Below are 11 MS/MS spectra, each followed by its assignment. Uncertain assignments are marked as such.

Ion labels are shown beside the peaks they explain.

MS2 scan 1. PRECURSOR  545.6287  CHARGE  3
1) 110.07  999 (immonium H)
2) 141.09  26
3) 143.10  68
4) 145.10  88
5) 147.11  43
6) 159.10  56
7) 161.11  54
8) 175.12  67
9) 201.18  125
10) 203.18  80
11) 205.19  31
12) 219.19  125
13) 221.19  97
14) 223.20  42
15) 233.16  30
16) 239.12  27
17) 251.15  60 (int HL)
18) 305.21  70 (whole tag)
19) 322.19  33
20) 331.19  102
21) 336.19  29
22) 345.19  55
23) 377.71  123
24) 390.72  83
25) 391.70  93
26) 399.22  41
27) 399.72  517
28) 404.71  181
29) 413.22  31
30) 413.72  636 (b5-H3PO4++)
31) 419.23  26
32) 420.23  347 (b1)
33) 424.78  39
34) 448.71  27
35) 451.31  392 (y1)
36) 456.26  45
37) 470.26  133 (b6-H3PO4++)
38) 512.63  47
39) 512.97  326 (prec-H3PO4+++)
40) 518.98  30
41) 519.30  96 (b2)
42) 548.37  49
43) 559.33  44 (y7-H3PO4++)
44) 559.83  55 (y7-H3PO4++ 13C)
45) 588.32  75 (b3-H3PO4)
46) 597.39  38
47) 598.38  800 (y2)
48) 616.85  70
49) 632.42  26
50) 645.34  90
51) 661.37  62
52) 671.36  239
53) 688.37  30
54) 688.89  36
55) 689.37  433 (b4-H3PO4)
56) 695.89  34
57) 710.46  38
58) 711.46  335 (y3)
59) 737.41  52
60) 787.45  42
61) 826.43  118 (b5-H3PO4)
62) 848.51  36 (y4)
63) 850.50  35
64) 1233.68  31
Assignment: [iTRAQ8plex]-DVS[Phospho]THLFK[iTRAQ8plex] (likely, 80%); [iTRAQ8plex]-DVST[Phospho]HLFK[iTRAQ8plex] (long shot, 15%)
The doubt is over which residue is modified.

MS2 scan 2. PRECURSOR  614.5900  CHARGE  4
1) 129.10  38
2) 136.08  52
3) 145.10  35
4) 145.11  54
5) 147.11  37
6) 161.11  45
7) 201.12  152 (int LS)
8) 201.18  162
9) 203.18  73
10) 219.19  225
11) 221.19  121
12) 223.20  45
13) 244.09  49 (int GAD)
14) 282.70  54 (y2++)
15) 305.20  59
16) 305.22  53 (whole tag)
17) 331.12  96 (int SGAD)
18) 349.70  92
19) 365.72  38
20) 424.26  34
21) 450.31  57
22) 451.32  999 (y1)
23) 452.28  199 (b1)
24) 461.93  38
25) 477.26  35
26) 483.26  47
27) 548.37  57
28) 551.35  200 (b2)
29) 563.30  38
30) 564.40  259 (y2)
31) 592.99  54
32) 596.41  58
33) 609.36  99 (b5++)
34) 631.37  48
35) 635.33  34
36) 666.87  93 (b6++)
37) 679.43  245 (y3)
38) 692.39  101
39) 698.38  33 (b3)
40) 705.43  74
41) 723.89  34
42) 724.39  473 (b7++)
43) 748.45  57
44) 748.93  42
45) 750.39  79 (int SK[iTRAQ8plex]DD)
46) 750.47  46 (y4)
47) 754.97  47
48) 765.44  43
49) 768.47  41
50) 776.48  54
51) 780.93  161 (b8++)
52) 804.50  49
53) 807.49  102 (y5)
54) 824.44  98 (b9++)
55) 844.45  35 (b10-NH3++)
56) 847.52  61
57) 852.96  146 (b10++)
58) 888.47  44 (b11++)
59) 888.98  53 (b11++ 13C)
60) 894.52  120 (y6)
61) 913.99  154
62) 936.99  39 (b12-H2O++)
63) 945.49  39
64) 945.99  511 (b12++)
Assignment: [iTRAQ8plex]-FVM[Oxidation]SK[iTRAQ8plex]DDLSGADIK[iTRAQ8plex] picked at isotope +1 (near certain, 99%)
Formula: C87[13C]21H180N25[15N]3O33S
Monoisotopic mass: 2453.3604 Da
Stretches of unproven order: S4-K5

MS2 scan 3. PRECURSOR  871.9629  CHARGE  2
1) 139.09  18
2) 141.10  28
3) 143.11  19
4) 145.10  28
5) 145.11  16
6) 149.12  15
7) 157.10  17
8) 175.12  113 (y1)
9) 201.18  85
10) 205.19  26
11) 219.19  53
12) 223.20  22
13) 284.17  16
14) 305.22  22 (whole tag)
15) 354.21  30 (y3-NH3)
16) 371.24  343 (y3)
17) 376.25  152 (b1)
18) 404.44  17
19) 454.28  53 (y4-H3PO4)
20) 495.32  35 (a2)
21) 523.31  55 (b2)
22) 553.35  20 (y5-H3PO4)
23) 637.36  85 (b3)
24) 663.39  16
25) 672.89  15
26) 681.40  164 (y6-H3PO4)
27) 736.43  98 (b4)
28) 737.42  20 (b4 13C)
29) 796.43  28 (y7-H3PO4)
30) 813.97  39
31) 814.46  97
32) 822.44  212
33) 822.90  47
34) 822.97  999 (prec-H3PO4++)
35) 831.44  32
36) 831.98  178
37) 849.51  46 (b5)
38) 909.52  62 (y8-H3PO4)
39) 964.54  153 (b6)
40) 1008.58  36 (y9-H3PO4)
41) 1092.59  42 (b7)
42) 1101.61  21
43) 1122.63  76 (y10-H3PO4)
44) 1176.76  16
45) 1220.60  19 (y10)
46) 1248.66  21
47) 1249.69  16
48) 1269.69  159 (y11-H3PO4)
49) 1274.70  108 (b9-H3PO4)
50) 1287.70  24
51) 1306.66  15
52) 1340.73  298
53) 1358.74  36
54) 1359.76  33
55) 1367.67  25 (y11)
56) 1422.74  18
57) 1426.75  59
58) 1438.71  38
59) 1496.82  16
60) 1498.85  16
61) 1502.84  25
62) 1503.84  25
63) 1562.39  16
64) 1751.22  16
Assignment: [iTRAQ8plex]-AFNVLDQVT[Phospho]PVR (near certain, 99%)
Formula: C68[13C]7H124N20[15N]O24P
Monoisotopic mass: 1741.9071 Da
Stretches of unproven order: V8-T9, P10-V11

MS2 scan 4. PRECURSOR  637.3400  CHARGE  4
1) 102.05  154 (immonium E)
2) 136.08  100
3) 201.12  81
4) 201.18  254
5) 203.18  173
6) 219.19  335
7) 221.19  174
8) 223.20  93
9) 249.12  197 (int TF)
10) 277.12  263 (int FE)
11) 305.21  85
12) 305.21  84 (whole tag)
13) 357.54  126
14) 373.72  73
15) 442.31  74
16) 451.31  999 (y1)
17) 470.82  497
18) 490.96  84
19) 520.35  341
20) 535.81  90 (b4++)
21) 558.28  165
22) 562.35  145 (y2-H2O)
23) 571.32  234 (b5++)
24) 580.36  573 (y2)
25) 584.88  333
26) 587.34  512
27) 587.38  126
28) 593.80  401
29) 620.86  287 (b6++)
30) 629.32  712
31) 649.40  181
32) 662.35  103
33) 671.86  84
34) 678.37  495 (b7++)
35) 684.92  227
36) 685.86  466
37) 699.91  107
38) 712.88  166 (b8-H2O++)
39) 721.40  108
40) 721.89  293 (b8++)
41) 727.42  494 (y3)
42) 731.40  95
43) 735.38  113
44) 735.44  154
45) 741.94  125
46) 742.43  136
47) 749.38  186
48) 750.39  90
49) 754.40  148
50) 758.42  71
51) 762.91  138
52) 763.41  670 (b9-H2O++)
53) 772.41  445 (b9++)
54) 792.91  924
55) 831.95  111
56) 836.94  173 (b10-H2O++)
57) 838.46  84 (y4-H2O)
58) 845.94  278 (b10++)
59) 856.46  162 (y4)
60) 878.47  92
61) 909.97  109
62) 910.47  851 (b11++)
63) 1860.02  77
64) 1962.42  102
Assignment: [iTRAQ8plex]-GK[iTRAQ8plex]EM[Oxidation]AVDSTFEFEK[iTRAQ8plex] (near certain, 99%)
Formula: C92[13C]21H180N25[15N]3O35S
Monoisotopic mass: 2545.3502 Da
Stretches of unproven order: G1-M4

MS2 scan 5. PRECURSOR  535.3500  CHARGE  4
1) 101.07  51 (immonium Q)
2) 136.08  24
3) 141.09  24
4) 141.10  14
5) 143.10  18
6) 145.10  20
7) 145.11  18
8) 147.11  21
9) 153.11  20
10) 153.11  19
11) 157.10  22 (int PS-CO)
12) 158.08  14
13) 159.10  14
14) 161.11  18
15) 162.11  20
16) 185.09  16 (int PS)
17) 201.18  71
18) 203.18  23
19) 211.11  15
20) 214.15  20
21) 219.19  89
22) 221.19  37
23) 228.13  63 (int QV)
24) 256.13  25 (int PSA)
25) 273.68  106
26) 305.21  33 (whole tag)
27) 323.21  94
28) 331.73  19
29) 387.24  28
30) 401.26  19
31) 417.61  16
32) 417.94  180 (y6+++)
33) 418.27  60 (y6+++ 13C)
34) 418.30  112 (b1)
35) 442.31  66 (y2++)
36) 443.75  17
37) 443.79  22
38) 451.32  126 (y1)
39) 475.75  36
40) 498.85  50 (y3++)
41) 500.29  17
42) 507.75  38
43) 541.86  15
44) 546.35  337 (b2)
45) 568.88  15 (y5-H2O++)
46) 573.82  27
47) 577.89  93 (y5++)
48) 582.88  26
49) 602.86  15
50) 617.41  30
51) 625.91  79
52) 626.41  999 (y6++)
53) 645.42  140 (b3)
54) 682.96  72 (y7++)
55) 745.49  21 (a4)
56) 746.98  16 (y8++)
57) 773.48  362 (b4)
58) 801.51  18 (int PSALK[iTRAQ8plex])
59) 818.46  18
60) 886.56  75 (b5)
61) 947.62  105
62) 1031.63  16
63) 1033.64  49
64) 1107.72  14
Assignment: [iTRAQ8plex]-LQVQIPSALK[iTRAQ8plex]K[iTRAQ8plex] picked at isotope +1 (near certain, 99%)
Formula: C77[13C]21H173N24[15N]3O24
Monoisotopic mass: 2136.3762 Da
Stretches of unproven order: S7-A8

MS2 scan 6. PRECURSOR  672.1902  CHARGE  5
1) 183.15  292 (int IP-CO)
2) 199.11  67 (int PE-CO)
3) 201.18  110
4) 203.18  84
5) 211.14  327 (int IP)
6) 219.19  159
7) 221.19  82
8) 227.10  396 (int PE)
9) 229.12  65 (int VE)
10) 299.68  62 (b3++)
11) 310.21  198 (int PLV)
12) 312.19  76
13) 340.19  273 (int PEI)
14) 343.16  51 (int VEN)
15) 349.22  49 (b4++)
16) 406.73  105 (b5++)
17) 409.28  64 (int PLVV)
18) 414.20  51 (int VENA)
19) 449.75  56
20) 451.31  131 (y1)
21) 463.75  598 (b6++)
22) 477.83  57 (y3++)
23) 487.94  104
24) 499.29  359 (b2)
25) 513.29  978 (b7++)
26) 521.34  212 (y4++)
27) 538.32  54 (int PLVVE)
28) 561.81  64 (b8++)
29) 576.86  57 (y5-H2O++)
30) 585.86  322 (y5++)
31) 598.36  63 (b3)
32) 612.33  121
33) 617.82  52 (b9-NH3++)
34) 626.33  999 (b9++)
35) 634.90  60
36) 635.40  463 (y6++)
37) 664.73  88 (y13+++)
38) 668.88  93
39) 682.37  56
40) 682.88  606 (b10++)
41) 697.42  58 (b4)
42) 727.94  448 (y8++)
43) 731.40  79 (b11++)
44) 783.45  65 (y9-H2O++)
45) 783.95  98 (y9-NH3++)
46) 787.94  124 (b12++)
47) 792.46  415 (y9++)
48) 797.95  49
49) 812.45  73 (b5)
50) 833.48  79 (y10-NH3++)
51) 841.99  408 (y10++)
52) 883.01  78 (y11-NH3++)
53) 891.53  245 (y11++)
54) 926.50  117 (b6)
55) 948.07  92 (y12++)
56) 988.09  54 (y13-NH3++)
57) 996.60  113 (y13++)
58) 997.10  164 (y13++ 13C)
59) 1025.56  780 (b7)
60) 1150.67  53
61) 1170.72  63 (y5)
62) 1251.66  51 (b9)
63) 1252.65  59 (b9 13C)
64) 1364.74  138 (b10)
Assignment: [iTRAQ8plex]-GHVVDNVPEIPLVVENAVESAK[iTRAQ8plex]K[iTRAQ8plex] picked at isotope +1 (near certain, 99%)
Formula: C129[13C]21H251N38[15N]3O44
Monoisotopic mass: 3354.9279 Da
Stretches of unproven order: G1-H2, N16-A17, A21-K22

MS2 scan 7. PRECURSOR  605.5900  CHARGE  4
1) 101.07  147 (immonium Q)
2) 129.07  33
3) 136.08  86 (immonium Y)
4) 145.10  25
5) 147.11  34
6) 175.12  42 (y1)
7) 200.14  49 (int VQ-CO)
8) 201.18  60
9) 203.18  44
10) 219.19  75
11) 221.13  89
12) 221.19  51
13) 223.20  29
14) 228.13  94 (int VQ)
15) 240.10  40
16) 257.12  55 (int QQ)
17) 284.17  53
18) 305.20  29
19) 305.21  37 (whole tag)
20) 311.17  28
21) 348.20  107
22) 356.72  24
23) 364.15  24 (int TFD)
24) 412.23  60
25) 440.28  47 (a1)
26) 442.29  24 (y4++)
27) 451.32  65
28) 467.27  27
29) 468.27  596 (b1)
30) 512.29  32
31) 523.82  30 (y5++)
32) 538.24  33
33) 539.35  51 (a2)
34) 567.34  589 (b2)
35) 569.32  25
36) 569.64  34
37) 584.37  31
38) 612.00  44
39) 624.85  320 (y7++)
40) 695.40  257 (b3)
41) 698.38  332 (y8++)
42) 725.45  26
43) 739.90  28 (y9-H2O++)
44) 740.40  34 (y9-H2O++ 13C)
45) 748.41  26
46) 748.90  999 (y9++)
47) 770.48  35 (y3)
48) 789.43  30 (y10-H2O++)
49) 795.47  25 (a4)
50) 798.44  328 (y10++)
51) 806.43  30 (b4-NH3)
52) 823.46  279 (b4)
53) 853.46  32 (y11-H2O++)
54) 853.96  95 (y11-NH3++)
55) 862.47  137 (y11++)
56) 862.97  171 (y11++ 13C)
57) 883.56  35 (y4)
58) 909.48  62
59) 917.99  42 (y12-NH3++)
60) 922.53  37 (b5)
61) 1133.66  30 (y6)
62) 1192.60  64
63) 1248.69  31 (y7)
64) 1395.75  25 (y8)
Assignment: [iTRAQ8plex]-YVQQVTFDSYLYK[iTRAQ8plex]R picked at isotope +1 (near certain, 99%)
Formula: C99[13C]14H172N26[15N]2O30
Monoisotopic mass: 2417.3205 Da
Stretches of unproven order: Y12-K13

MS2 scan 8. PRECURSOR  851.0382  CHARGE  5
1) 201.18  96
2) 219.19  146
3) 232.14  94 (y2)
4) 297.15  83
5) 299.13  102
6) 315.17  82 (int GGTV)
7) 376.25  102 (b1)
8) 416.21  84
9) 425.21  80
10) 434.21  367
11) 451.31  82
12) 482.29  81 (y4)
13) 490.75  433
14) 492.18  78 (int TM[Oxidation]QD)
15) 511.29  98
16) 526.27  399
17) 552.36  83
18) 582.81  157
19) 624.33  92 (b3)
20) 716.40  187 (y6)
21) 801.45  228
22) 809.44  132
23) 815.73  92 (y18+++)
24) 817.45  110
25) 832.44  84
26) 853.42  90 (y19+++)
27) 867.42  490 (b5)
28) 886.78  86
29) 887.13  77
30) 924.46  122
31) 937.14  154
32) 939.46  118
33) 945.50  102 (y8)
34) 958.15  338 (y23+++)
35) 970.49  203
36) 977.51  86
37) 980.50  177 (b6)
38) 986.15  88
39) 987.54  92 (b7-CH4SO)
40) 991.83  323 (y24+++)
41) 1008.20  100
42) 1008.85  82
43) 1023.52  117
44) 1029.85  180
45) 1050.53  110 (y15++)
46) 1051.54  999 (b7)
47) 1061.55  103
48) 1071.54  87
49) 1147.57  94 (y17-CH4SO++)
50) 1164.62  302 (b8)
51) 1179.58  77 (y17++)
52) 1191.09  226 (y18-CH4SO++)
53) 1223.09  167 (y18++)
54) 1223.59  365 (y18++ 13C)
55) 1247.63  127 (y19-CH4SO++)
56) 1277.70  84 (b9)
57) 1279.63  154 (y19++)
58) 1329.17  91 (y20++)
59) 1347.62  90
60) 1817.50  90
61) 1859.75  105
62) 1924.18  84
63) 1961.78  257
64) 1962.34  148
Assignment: [iTRAQ8plex]-ATM[Oxidation]QDLAILTGGTVISEEM[Oxidation]GM[Oxidation]K[iTRAQ8plex]LEETQPHHLGR picked at isotope +1 (near certain, 99%)
Formula: C166[13C]14H301N49[15N]2O60S3
Monoisotopic mass: 4249.1642 Da
Stretches of unproven order: T2-M3, Q4-D5, G11-T13, M19-E25, T26-Q27, P28-H29, H30-L31, G32-R33

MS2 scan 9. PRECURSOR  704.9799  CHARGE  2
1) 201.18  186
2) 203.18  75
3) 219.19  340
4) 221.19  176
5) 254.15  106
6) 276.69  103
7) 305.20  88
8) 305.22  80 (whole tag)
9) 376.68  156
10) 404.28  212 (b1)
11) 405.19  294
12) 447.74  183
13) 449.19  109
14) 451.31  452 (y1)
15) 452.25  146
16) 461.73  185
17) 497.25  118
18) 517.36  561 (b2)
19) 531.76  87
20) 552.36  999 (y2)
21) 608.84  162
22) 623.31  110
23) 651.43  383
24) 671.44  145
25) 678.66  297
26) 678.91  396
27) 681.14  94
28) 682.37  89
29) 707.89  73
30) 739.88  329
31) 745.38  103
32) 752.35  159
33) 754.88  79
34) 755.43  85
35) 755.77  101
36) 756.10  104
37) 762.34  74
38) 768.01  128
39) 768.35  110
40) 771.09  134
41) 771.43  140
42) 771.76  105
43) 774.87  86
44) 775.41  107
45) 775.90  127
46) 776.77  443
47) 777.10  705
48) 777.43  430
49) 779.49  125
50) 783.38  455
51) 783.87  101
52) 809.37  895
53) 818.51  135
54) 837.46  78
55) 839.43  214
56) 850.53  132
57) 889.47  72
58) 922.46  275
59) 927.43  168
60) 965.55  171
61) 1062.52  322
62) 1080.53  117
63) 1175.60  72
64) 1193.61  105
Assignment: [iTRAQ8plex]-VLIRATK[iTRAQ8plex] (near certain, 99%)
Formula: C50[13C]14H117N17[15N]2O15
Monoisotopic mass: 1407.9387 Da
Stretches of unproven order: I3-A5

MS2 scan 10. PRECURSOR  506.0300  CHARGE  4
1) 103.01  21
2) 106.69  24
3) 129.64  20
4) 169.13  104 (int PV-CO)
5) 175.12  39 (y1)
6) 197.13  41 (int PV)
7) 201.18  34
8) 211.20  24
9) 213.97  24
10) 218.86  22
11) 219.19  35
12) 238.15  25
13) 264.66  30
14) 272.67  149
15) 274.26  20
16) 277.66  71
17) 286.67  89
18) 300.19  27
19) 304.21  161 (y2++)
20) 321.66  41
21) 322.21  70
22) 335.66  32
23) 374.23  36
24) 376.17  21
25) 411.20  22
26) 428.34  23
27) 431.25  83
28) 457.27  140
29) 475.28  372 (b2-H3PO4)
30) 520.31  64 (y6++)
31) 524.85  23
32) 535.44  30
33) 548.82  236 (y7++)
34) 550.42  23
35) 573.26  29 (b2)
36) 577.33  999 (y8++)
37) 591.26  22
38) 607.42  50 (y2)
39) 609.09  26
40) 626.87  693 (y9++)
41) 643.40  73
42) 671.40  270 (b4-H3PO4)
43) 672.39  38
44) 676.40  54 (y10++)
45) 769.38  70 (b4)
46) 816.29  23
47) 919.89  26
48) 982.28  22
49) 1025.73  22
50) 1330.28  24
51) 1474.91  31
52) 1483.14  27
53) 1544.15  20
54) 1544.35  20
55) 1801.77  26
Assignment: [iTRAQ8plex]-S[Phospho]TPVVGGGLFDK[iTRAQ8plex]R (likely, 65%); [iTRAQ8plex]-ST[Phospho]PVVGGGLFDK[iTRAQ8plex]R (long shot, 35%)
The doubt is over which residue is modified.

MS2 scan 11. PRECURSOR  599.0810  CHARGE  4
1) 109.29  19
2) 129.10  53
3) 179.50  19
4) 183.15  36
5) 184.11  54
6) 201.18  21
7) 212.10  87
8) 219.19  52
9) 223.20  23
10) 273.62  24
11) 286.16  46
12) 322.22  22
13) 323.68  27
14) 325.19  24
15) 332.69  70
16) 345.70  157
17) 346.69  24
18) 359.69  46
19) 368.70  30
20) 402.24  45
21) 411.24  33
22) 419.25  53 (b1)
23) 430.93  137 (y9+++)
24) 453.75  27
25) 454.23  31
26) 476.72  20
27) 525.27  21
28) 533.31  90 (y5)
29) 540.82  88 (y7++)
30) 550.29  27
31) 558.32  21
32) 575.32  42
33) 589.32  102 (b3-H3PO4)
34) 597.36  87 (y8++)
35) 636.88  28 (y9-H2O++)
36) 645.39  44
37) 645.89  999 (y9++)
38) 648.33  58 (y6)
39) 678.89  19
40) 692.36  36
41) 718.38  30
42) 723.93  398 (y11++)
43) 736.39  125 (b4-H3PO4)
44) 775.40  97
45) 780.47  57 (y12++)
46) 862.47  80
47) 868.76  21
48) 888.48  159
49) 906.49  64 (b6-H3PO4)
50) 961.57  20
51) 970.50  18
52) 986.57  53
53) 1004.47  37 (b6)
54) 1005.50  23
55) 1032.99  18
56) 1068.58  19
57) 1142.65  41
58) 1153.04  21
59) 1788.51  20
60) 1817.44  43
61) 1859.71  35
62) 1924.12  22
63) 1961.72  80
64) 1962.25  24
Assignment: [iTRAQ8plex]-NTS[Phospho]FIGVPLK[iTRAQ8plex]DASLSR (toss-up, 60%); [iTRAQ8plex]-NT[Phospho]SFIGVPLK[iTRAQ8plex]DASLSR (long shot, 35%)
The doubt is over which residue is modified.

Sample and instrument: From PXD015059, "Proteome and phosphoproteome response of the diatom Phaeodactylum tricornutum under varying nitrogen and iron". The sample material stems from Phaeodactylum tricornutum. Acquisition instrument: LTQ Orbitrap Velos.